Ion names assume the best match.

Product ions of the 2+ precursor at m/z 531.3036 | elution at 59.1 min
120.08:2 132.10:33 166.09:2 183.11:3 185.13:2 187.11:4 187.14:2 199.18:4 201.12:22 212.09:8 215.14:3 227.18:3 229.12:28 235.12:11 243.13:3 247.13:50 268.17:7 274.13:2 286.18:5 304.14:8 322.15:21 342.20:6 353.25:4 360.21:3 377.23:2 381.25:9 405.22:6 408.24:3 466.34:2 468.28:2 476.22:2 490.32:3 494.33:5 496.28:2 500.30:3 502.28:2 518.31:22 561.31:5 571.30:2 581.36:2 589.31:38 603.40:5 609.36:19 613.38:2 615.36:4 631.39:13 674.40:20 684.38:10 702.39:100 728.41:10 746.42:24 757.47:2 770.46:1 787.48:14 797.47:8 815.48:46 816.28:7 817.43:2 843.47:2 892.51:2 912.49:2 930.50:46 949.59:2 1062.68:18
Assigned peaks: [(702.39, "b7"), (247.13, "y2"), (930.50, "b9"), (815.48, "b8"), (589.31, "b6"), (132.10, "y1"), (229.12, "y2-H2O"), (322.15, "b3"), (674.40, "a7"), (609.36, "PGLLLD internal"), (787.48, "a8"), (235.12, "PH internal"), (684.38, "b7-H2O"), (381.25, "PGLL internal"), (304.14, "b3-H2O"), (797.47, "b8-H2O"), (268.17, "PGL internal"), (405.22, "HPGL internal"), (342.20, "y3-H2O"), (494.33, "PGLLL internal"), (561.31, "a6"), (615.36, "PHPGLL internal"), (199.18, "LL-CO internal"), (227.18, "LL internal"), (360.21, "y3"), (408.24, "b8^2"), (571.30, "b6-H2O"), (912.49, "b9-H2O"), (476.22, "b5"), (502.28, "PHPGL internal")]
Assignment: SPHPGLLLDL (confidence 99%)
Modifications: none | Mass error: +0.9 ppm | Matched intensity: 73% | Backbone bonds with an ion: 6 of 9 | Source protein: Zinc finger protein 106 (ZNF106, Q9H2Y7) | Residues the ladder does not order: S1-H3, P4-G5

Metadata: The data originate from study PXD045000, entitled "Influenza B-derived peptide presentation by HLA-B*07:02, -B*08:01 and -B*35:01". The sample derives from Homo sapiens. Recorded for this sample: strain: C1R.B*07:02; material: B-lymphoblastoid cells; genotype: transfected with HLA-B*07:02; treatment: uninfected; extract: HLA class I peptides immunopurified with W6/32 antibody; fraction: pool 4. No protease was added before measurement. The data come from Q Exactive.